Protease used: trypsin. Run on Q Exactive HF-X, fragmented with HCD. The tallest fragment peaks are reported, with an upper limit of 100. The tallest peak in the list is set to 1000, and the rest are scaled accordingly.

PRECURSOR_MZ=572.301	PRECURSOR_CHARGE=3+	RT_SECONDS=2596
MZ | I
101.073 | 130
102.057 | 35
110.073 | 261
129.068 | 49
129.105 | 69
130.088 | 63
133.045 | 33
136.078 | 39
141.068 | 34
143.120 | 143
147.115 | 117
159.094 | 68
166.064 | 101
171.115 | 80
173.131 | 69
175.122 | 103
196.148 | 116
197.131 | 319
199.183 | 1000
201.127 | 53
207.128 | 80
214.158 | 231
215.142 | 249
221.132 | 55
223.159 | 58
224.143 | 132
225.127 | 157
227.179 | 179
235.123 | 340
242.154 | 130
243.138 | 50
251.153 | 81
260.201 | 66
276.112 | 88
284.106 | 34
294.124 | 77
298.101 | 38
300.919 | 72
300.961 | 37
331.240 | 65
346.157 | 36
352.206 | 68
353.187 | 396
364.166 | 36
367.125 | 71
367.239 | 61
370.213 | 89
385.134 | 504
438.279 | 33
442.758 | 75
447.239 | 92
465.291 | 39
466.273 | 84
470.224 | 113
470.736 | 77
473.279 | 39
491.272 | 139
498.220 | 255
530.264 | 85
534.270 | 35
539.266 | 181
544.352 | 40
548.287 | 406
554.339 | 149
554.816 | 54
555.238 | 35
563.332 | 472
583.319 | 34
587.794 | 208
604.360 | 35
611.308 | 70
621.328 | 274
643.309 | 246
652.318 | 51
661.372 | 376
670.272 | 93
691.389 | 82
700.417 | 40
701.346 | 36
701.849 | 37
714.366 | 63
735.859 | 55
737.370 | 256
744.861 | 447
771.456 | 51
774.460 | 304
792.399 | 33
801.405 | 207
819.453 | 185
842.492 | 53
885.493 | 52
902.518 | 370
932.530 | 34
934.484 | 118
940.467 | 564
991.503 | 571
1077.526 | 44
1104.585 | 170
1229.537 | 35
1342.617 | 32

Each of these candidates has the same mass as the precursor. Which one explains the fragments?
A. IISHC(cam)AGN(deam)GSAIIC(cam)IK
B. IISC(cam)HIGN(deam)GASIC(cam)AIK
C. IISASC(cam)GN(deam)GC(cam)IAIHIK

Final answer: B, IISC(cam)HIGN(deam)GASIC(cam)AIK.

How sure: confident
Assigned peaks: 147.115: y1 +K | 260.201: y2 +I | 331.240: y3 +A | 491.272: y4 +C(cam) | 604.360: y5 +I | 691.389: y6 +S | 819.453: y8 +GA | 934.484: y9 +N(deam) | 991.503: y10 +G | 1104.585: y11 +I | 621.328: y12^2+ +H | 701.346: y13^2+ +C(cam) | 744.861: y14^2+ +S | 801.405: y15^2+ +I | 227.179: b2 +II | 611.308: b5 +SC(cam)H | 129.105: y1-H2O | 130.088: y1-NH3 | 735.859: y14-H2O^2+ | 792.399: y15-H2O^2+ | 199.183: a2 | 367.125: internal-SC(cam)H-H2O | 385.134: internal-SC(cam)H | 498.220: internal-ISC(cam)H | 110.073: H immonium | 133.045: C(cam) immonium | 701.849: y13^2+ isotope